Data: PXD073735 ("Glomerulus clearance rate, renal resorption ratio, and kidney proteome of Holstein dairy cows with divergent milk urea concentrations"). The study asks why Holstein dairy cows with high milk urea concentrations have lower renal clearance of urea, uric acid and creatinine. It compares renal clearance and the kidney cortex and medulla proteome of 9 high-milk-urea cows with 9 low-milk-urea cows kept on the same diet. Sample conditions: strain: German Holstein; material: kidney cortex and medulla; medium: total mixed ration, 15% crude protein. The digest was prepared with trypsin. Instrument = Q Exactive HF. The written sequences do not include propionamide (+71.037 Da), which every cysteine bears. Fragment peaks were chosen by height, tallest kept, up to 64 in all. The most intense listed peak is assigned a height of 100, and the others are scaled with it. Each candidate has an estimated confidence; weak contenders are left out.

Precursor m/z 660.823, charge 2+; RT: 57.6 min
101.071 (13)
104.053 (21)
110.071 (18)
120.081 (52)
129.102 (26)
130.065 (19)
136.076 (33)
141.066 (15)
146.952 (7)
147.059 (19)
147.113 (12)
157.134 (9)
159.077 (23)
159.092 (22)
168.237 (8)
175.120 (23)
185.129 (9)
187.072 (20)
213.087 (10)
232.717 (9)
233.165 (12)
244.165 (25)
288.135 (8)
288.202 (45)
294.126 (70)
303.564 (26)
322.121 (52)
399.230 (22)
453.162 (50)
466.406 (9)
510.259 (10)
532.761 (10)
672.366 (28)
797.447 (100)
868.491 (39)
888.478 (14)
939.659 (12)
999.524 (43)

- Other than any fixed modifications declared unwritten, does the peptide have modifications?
  None.

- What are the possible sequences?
  CFMAPPVTDLR
Match confidence: near certain, 98%
Also possible: none in contention

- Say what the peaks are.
  175.120 (y(1)), 288.202 (y(2)), 797.447 (y(7)), 399.230 (y(7)²⁺), 868.491 (y(8)), 999.524 (y(9)), 322.121 (b(2)), 453.162 (b(3)), 147.059 (a(1)), 294.126 (a(2)), 104.053 (M immonium), 120.081 (F immonium)

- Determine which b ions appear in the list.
  b2 and b3.

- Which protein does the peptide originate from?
  Oxygen-dependent coproporphyrinogen-III oxidase, mitochondrial (CPOX, E1BKY9), residues 124 to 134.